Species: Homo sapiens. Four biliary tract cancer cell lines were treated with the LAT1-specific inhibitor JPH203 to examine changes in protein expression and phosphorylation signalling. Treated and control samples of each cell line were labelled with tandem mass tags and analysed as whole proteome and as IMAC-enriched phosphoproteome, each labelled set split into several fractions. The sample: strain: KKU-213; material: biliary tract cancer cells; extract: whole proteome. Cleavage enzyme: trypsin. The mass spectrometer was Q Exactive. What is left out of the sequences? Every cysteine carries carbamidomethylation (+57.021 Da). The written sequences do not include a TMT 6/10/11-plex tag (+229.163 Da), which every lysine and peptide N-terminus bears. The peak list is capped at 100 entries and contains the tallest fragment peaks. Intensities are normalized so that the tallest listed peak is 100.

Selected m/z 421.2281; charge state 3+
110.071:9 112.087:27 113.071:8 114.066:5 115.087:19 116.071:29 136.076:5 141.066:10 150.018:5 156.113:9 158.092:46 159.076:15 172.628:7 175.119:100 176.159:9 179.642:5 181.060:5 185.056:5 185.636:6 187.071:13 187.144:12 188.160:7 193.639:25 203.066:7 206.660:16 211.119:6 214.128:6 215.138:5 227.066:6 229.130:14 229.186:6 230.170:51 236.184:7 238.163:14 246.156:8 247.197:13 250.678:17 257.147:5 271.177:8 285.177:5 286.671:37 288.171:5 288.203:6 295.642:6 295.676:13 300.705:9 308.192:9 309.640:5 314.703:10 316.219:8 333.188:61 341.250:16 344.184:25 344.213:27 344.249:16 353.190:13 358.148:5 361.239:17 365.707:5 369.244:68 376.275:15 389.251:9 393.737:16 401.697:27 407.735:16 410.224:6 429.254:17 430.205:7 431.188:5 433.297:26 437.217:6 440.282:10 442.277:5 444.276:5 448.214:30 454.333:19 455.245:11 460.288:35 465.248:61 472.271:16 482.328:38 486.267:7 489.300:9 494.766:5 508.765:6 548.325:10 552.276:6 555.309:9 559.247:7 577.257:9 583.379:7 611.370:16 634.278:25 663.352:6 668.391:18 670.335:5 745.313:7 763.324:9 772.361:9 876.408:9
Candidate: RLEGEDSAR
ID confidence: firm
Also possible: -
PTMs: only the fixed ones | Chemical formula: C48[13C]4H89N16[15N]O19 | Calculated monoisotopic mass: 1260.6625 Da | Precursor mass error: -0.0 ppm | Matched intensity: 41% | Backbone bonds with an ion: 8 of 8 | From protein: Phosphoenolpyruvate carboxykinase [GTP], mitochondrial (PCK2, Q16822) | Location: 561-569 | Organism: Homo sapiens | Measured neutral mass: 1260.662 Da | Residues whose order the peaks leave open: none
Explained peaks: 112.09: immonium R-NH3 | 158.09: y1-NH3 | 175.12: y1 | 193.64: b1++ | 229.13: y2-NH3 | 230.17: intact tag | 246.16: y2 | 314.70: b3++ | 333.19: y3 | 407.74: b5++ | 430.21: y4-H2O | 431.19: y4-NH3 | 448.21: y4 | 465.25: b6++ | 482.33: b2-NH3 | 508.77: b7++ | 559.25: y5-H2O | 577.26: y5 | 611.37: b3-NH3 | 634.28: y6 | 668.39: b4-NH3 | 745.31: y7-H2O | 763.32: y7 | 876.41: y8